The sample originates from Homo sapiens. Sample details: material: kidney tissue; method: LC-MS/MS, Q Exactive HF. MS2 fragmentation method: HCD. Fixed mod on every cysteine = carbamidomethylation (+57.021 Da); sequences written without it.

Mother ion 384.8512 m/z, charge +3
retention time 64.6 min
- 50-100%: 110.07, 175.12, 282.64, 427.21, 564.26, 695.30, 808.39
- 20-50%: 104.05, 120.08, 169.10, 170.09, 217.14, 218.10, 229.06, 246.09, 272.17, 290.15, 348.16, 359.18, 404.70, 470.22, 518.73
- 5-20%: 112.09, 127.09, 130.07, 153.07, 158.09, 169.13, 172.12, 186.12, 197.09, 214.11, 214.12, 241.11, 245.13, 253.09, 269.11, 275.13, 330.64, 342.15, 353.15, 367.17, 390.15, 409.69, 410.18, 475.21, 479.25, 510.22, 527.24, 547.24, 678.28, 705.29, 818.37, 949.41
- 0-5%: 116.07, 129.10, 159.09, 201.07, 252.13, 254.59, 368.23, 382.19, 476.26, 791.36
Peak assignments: 104.05 (imm(M)); 110.07 (imm(H)); 112.09 (imm(R-NH3)); 158.09 (y1-NH3); 175.12 (y1); 186.12 (a2); 197.09 (b2-NH3); 214.11 (y3(2+)); 214.12 (b2); 217.14 (int(ML-CO)); 218.10 (int(NM-CO)); 241.11 (int(MH-CO)); 245.13 (int(ML)); 246.09 (int(NM)); 253.09 (int(HD)); 269.11 (int(MH)); 275.13 (int(HH)); 282.64 (y4(2+)); 290.15 (y2); 348.16 (y5(2+)); 359.18 (int(NML)); 382.19 (int(LMH)); 390.15 (int(HHD)); 404.70 (y6(2+)); 410.18 (y3-NH3); 427.21 (y3); 470.22 (y7(2+)); 518.73 (y8-NH3(2+)); 527.24 (y8(2+)); 547.24 (y4-NH3); 564.26 (y4); 678.28 (y5-NH3); 695.30 (y5); 791.36 (y6-NH3); 808.39 (y6)
Best hit: VNMLMHHDR [0.99]
Theoretical neutral mass: 1151.5328 Da
Error: -0.9 ppm
Explained intensity: 76%
Cleavages seen: 8 of 8
Observed mass: 1151.532 Da
Order taken from the database: none